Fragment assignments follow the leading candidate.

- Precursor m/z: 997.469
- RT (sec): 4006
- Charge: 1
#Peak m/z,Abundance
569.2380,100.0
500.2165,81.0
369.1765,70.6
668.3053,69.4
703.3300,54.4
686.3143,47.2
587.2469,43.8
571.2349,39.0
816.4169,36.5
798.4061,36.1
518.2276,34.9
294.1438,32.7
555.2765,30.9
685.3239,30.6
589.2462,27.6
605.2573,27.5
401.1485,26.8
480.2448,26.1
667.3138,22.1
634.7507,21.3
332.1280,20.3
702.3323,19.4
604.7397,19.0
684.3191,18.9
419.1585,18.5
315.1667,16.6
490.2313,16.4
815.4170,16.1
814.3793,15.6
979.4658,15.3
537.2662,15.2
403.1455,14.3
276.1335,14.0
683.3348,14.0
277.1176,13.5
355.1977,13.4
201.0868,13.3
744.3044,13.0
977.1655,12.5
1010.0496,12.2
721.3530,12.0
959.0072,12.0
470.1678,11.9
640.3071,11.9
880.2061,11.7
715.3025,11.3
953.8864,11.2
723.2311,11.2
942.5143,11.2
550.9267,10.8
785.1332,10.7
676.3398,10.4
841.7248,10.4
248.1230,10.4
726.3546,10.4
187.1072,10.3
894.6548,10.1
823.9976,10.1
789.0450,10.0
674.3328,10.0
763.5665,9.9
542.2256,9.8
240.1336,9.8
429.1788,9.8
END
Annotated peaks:
500.2165: b5-H2O
686.3143: b7-H2O
587.2469: b6-H2O
518.2276: b5
294.1438: y2
605.2573: b6
401.1485: b4-H2O
480.2448: y4
332.1280: b3
419.1585: b4
315.1667: internal SVQ
490.2313: a5
814.3793: b8-H2O
276.1335: y2-H2O
201.0868: b2
First choice: AEMSVSVQF
Conf.: 99%
Next best: none
Modified residues: none
Calculated monoisotopic mass: 996.4586 Da
Share of listed intensity explained: 30%
Bonds covered: 6 of 8
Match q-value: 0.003
Source protein: Lysine-specific demethylase 2B (KDM2B, Q8NHM5)
Protein's organism: Homo sapiens
Neutral mass: 996.462 Da
Order not fixed by the main ion series: A1-E2, Q8-F9

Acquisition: Source organism: Homo sapiens. Sample conditions: strain: C8166; material: T cell line cells; treatment: uninfected; extract: HLA class I-bound peptides (W6/32 immunoprecipitation). The peptides were analyzed without enzymatic digestion. Note that the instrument was Orbitrap Fusion Lumos.